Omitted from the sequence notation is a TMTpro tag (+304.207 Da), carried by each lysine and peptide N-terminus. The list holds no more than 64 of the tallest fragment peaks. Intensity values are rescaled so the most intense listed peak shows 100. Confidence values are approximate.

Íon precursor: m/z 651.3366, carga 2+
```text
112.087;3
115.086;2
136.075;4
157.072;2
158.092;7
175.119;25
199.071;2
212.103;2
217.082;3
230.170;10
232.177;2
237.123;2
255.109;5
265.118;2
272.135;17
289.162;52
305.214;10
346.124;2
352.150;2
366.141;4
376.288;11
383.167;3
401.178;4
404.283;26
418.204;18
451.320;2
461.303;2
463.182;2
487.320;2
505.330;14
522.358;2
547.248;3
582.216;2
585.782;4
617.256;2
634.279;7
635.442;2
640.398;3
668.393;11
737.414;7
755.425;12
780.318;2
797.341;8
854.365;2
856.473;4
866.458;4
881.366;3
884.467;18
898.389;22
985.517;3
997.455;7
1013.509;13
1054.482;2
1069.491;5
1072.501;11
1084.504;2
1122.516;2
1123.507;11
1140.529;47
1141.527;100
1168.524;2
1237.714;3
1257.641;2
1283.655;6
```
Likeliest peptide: VTYSEENR (confidence 0.99)
Modifications: only the fixed ones
Elemental formula: C49[13C]7H89N13[15N]2O20
Backbone bonds with an ion: 7 of 7
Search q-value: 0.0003
Order not fixed by the main ion series: none
Explained peaks: 289.16 y2; 404.28 b1; 175.12 y1; 898.39 y7; 884.47 b5; 418.20 y3; 272.14 y2-NH3; 505.33 b2; 1013.51 b6; 755.43 b4; 668.39 b3; 376.29 a1; 305.21 intact tag; 797.34 y6; 737.41 b4-H2O; 158.09 y1-NH3; 634.28 y5; 856.47 a5; 136.08 immonium Y; 866.46 b5-H2O; 401.18 y3-NH3; 217.08 internal SE; 881.37 y7-NH3; 112.09 immonium R-NH3; 547.25 y4; 640.40 a3; 985.52 a6; 780.32 y6-NH3; 265.12 internal TY; 237.12 internal TY-CO; 617.26 y5-NH3; 346.12 internal SEE; 487.32 b2-H2O; 352.15 internal TYS; 199.07 internal SE-H2O

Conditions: Sampled organism(s): Mus musculus. Sample details: strain: C57BL/6J; genotype: wild type; mixed in run: ages 6, 15, 24 and 30 months. Digestion protease: trypsin. Measurements were performed with Orbitrap Fusion Lumos as the instrument.